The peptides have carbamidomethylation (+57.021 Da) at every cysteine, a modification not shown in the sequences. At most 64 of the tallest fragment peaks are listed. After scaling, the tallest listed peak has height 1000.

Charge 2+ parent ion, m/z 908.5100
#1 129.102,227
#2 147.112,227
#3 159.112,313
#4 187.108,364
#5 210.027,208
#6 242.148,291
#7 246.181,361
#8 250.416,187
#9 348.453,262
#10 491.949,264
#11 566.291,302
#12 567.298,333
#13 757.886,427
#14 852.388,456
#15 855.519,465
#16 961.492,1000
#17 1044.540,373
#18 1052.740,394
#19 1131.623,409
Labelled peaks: 129.102 (y1-H2O) | 147.112 (y1) | 159.112 (a2) | 187.108 (b2) | 242.148 (internal-LQ) | 246.181 (y2) | 855.519 (y8) | 961.492 (b8) | 1131.623 (y10)
ID: SVLQEKFEPGQTLIVK (prob. 90%)
Calculated monoisotopic mass: 1815.0142 Da
Precursor error: -4.8 ppm
Bonds covered: 5 of 15
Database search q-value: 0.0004
Source protein: 32 kDa beta-galactoside-binding lectin (lec-1, P36573)
Taxon: Caenorhabditis elegans
Observed mass: 1815.005 Da

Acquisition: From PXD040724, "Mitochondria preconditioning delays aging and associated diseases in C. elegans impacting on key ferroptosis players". The sample was sourced from Caenorhabditis elegans. Sample details: material: whole worms; extract: tryptic digest of worm lysate. For digestion, trypsin was used. Instrument for these spectra: Q Exactive.